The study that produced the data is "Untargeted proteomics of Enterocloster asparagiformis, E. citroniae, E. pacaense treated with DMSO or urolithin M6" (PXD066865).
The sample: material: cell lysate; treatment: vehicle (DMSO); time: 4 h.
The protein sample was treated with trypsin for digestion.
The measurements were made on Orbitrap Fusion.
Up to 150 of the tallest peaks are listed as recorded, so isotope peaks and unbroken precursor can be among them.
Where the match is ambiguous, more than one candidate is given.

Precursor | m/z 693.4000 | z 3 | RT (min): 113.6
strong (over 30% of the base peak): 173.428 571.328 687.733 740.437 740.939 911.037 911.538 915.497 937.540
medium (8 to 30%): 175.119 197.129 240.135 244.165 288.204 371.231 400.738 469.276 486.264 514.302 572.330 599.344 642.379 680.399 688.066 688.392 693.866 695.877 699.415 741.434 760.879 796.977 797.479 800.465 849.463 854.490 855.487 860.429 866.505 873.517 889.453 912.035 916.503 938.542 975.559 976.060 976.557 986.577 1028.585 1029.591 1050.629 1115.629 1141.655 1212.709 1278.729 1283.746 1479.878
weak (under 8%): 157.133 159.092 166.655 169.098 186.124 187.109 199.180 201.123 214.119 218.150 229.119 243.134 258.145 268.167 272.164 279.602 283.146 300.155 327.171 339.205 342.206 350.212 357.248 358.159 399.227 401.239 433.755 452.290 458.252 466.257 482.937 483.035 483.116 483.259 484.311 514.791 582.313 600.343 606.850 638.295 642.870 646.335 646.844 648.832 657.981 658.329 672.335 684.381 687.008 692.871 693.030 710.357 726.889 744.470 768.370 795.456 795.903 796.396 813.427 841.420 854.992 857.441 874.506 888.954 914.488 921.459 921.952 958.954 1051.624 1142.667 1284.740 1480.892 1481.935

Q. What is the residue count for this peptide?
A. Residues: 19.

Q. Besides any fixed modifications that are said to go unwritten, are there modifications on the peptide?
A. Modifications to report: none.

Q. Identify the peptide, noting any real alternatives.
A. KELDIPVAALLDTKGPEIR
Reliability: 0.99

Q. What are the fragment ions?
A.
mz,ion
175.119,y_1
186.124,KG internal
197.129,PV internal
201.123,LD-CO internal
229.119,LD internal
240.135,b_2-H2O
243.134,EL internal
258.145,b_2
268.167,PVA internal
288.204,y_2
339.205,PVAA internal
342.206,LDI internal
350.212,y_6++
371.231,b_3
400.738,y_7++
401.239,y_7++ isotope
433.755,b_8++
452.290,PVAAL internal
458.252,y_8++
469.276,b_9++
486.264,b_4
514.302,y_4
514.791,y_9++
571.328,y_5
572.330,y_5 isotope
582.313,b_5-NH3
599.344,b_5
600.343,b_5 isotope
606.850,y_11++
642.379,y_12++
687.733,precursor-NH3+++
688.066,precursor-NH3+++ isotope
699.415,y_6
740.437,y_14++
740.939,y_14++ isotope
741.434,y_14++ 2nd isotope
795.456,b_7
796.977,y_15++
797.479,y_15++ isotope
800.465,y_7
849.463,b_8-NH3
854.490,y_16++
854.992,y_16++ isotope
855.487,y_16++ 2nd isotope
866.505,b_8
911.037,y_17++
911.538,y_17++ isotope
912.035,y_17++ 2nd isotope
915.497,y_8
916.503,y_8 isotope
937.540,b_9
938.542,b_9 isotope
975.559,y_18++
976.060,y_18++ isotope
976.557,y_18++ 2nd isotope
1028.585,y_9
1029.591,y_9 isotope
1050.629,b_10
1051.624,b_10 isotope
1141.655,y_10
1142.667,y_10 isotope
1212.709,y_11
1278.729,b_12
1283.746,y_12
1284.740,y_12 isotope
1479.878,y_14
1480.892,y_14 isotope

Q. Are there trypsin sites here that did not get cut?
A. Missed after K1 and K14; count 2.

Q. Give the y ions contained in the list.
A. y1, y2, y4, y5, y6, y7, y8, y9, y10, y11, y12, y14, y15, y16, y17 and y18.